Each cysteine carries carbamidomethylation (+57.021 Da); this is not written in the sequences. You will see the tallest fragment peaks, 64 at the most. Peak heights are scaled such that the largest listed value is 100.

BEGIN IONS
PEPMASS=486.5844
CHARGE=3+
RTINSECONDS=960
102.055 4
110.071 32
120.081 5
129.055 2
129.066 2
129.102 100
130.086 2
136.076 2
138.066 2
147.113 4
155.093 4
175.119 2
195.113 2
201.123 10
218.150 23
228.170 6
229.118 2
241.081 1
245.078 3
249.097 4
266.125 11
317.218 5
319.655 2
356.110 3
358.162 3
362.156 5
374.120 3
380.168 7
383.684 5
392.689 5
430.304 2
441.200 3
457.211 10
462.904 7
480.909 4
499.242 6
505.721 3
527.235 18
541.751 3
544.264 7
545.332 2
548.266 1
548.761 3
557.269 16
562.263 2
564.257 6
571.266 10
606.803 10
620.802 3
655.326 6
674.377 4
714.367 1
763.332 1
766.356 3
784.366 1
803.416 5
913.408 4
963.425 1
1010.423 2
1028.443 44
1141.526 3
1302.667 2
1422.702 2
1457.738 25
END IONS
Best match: QPLMNAEEIEKR
Confidence in the match: fairly confident
Modifications: none; Precursor mass error: -2.1 ppm; Intensity explained: 12%; Backbone bonds with an ion: 4 of 11; Source protein: DNA mismatch repair proteins mutS family domain-containing protein (SMACR_03669, A0A8S9A3B7); Location: 337-348; Observed mass: 1456.731 Da
Peak annotations:
m/z 1457.738: precursor
m/z 655.326: b6
m/z 803.416: y6
m/z 102.055: Imm-E
m/z 480.909: precursor-NH3³⁺
m/z 674.377: y5
m/z 913.408: b8
m/z 766.356: b7-H2O
m/z 175.119: y1
m/z 545.332: y4
m/z 784.366: b7

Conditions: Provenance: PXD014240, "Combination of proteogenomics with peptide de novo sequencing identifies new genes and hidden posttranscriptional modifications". The sample is from Sordaria macrospora. The sample: strain: R19027 (wild type); genotype: wild type; genome: PRJNA391581; material: mycelium; time: 7 days; medium: BMM liquid medium; method: trypsin digestion, pH 8. Digestion: trypsin.